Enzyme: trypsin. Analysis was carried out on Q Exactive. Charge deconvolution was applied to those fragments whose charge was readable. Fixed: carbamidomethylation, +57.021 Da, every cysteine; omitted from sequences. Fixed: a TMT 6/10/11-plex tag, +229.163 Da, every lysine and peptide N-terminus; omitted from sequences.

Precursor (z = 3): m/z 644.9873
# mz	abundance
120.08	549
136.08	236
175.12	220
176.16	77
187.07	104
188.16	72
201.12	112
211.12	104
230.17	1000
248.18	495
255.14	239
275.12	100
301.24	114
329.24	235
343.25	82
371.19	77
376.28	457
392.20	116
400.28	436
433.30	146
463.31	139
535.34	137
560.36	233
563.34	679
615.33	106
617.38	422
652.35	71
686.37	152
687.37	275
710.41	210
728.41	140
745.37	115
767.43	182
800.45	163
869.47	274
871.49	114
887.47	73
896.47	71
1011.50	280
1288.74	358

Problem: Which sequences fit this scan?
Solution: {"VAYFGEDIGM(ox)NVHHV": "99%"}

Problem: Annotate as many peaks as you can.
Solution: 120.08: Imm-F; 136.08: Imm-Y; 230.17: intact tag; 255.14: y_2; 301.24: a_1; 329.24: b_1; 392.20: y_3; 400.28: b_2; 535.34: a_3; 563.34: b_3; 710.41: b_4; 745.37: y_7-CH4SO; 767.43: b_5; 896.47: b_6; 1011.50: b_7

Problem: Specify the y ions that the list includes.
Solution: y2 and y3.

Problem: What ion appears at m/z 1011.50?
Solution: The peak at m/z 1011.50 is b_7: the first 7 residues (VAYFGED), charge 1+.

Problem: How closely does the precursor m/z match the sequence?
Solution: Error in ppm: -0.1 (calculated m/z 644.9874).

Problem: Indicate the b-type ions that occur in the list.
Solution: b1, b2, b3, b4, b5, b6 and b7.